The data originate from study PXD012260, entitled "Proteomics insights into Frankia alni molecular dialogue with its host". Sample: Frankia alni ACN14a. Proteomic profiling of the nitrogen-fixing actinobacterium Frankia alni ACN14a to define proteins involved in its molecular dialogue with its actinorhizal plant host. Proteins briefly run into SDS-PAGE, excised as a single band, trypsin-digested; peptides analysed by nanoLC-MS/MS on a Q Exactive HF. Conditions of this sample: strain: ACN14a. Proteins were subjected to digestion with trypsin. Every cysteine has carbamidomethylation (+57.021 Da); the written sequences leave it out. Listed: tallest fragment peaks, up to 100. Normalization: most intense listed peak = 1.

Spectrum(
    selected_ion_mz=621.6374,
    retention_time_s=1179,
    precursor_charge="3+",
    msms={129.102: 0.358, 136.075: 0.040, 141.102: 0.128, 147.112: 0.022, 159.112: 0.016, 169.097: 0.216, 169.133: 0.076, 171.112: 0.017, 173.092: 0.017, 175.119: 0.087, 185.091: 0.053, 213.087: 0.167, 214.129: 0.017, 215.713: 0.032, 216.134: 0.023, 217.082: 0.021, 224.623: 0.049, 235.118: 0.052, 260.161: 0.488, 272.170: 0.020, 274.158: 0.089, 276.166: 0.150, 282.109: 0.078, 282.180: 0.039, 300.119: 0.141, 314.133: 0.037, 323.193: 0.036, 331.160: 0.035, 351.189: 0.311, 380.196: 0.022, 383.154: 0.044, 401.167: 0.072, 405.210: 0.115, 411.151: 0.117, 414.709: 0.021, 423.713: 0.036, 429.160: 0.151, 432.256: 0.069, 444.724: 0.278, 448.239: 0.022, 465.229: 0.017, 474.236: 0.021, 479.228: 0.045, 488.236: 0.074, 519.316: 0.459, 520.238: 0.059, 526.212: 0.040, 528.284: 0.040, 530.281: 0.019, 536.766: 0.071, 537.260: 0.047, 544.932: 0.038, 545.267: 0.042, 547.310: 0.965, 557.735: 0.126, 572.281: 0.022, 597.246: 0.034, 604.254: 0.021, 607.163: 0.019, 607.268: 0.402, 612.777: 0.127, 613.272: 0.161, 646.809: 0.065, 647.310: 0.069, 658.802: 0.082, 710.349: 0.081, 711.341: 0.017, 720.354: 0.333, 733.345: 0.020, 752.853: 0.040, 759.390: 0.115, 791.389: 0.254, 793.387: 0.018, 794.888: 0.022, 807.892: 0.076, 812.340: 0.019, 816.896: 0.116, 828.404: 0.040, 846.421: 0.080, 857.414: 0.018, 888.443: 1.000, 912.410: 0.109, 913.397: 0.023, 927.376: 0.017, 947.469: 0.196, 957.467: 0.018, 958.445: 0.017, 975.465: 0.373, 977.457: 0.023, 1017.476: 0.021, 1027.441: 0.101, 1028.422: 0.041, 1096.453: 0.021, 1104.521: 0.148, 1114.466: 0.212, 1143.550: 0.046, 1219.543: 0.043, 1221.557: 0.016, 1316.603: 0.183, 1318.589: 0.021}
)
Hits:
  RGHPVPDSEPAISDETR | confident
Monoisotopic mass: 1861.8919 Da
Matched intensity: 69%
Taxon: Frankia alni
Matched peaks: internal PA-CO (141.10); internal PA (169.10); y1 (175.12); internal PD-CO (185.09); internal PD (213.09); b2 (214.13); internal SE (217.08); b4²⁺ (224.62); internal HP (235.12); b5²⁺ (274.16); y2 (276.17); internal PDS-H2O (282.11); internal PAI (282.18); internal PDS (300.12); internal SEP (314.13); a3 (323.19); b3 (351.19); b7²⁺ (380.20); y3 (405.21); b8-H2O²⁺ (414.71); b8²⁺ (423.71); internal PDSE (429.16); y8²⁺ (444.72); b4 (448.24); b9-H2O²⁺ (479.23); b9²⁺ (488.24); a5 (519.32); y4 (520.24); internal PDSEP (526.21); b5-NH3 (530.28); b10²⁺ (536.77); b5 (547.31); b11²⁺ (572.28); y5 (607.27); y12²⁺ (658.80); y6 (720.35); b7 (759.39); y7 (791.39); b8-H2O (828.40); b8 (846.42); y8 (888.44); a9 (947.47); b9-NH3 (958.45); b9 (975.47); y9 (1017.48); y10 (1104.52); b11 (1143.55); y11 (1219.54); y12 (1316.60)